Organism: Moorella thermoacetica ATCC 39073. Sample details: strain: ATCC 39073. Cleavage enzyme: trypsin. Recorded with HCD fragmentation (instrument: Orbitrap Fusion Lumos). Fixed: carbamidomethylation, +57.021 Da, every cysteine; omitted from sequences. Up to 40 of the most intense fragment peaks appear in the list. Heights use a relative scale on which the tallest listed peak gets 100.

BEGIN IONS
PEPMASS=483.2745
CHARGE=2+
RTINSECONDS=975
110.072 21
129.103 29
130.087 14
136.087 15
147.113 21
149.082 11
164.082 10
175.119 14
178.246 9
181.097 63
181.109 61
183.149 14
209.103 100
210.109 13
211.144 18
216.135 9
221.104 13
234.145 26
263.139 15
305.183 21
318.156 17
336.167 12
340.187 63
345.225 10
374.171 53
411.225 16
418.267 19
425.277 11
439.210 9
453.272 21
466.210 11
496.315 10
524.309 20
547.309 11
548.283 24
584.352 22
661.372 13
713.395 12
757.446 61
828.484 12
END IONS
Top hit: HAPLEIASK, 0.99
Modifications: none | Monoisotopic mass: 964.5342 Da | Error: +0.3 ppm | Bonds covered: 7 of 8 | Cleavage: one end was not made by the enzyme | Order not shown by the fragments: P3-L4
Assigned peaks:
110.072  immonium H
129.103  y1-18
130.087  y1-17
147.113  y1
181.109  a2
183.149  int(PL-28)
209.103  b2
210.109  b2 M+1
211.144  int(PL)
216.135  y2-18
234.145  y2
305.183  y3
340.187  int(PLE)
411.225  int(APLE)
418.267  y4
453.272  int(PLEI)
524.309  int(PLEIA)
547.309  y5
548.283  b5
661.372  b6
757.446  y7
828.484  y8